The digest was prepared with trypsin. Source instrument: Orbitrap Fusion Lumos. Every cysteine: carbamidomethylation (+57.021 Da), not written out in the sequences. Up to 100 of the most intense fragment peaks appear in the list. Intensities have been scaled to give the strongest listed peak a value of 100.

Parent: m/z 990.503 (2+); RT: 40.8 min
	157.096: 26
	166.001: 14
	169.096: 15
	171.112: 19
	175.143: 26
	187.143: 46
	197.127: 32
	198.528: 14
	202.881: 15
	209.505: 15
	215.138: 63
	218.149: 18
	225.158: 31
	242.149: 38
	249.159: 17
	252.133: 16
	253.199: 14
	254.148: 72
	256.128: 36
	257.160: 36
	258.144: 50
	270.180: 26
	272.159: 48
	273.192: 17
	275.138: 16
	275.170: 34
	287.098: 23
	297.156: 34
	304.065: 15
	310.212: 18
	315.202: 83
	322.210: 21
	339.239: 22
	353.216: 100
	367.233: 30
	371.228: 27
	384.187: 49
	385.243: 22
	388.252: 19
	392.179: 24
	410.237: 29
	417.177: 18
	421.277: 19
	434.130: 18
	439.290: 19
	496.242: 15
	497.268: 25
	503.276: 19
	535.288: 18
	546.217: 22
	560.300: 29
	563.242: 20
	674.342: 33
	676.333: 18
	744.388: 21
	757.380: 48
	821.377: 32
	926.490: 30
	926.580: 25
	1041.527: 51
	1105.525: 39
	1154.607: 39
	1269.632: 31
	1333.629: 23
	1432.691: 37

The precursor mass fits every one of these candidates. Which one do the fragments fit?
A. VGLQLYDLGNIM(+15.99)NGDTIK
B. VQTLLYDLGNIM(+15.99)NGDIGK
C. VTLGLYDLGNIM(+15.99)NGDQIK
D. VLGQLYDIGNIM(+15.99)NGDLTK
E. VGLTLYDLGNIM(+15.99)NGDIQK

E, i.e. VGLTLYDLGNIM(+15.99)NGDIQK.

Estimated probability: 0.99
Peaks accounted for: 275.170: y2 | 388.252: y3 | 503.276: y4 | 560.300: y5 | 674.342: y6 | 821.377: y7 | 1105.525: y10 | 1333.629: y12 | 157.096: b2 | 270.180: b3 | 371.228: b4 | 257.160: y2-H2O | 258.144: y2-NH3 | 757.380: y7-CH4SO | 1041.527: y10-CH4SO | 1154.607: y11-CH4SO | 1269.632: y12-CH4SO | 1432.691: y13-CH4SO | 353.216: b4-H2O | 744.388: b7-H2O | 254.148: internal GLT-H2O | 272.159: internal GLT | 287.098: internal NGD | 385.243: internal GLTL | 392.179: internal LYD | 434.130: internal M(+15.99)NGD
Further peaks fit a co-eluting peptide: SPAQILQWQVLSNTVPAK (2+), giving 218.149: y2 | 256.128: b3 | 315.202: y3 | 384.187: b4 | 497.268: b5